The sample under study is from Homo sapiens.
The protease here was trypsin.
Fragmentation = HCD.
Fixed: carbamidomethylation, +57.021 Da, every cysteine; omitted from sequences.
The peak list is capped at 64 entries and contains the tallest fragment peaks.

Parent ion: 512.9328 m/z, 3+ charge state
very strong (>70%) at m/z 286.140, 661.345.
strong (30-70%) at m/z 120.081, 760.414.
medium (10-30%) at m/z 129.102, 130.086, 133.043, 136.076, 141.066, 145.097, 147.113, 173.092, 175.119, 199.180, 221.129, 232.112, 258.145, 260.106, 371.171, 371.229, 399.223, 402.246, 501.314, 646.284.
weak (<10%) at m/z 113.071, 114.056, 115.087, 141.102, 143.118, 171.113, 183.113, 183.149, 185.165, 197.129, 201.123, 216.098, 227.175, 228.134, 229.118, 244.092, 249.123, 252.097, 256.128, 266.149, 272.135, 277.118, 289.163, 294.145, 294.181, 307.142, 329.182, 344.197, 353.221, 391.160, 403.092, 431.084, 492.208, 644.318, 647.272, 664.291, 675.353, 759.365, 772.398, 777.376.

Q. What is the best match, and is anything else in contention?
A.
#1 TATFENIVCVLNR (confidence 99%)

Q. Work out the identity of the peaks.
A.
y5: 661.345
Imm-F: 120.081
y6: 760.414
y4: 501.314
y3: 402.246
a2: 145.097
y1: 175.119
Imm-C(cam): 133.043
b2: 173.092
internal-VC-CO: 232.112
internal-VC: 260.106
b6-H2O: 646.284
internal-TF-CO: 221.129
b6: 664.291
internal-TF: 249.123
b7: 777.376
y2-NH3: 272.135
b6-NH3: 647.272
b7-H2O: 759.365
y2: 289.163
y5-NH3: 644.318
internal-FEN: 391.160
internal-NI: 228.134
internal-TFEN: 492.208
internal-FE: 277.118
b3-H2O: 256.128
internal-EN-CO: 216.098
internal-EN: 244.092

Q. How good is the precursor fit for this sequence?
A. The m/z should be 512.9328 in theory, so the error is 0.0 ppm.

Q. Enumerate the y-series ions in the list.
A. y1, y2, y3, y4, y5 and y6.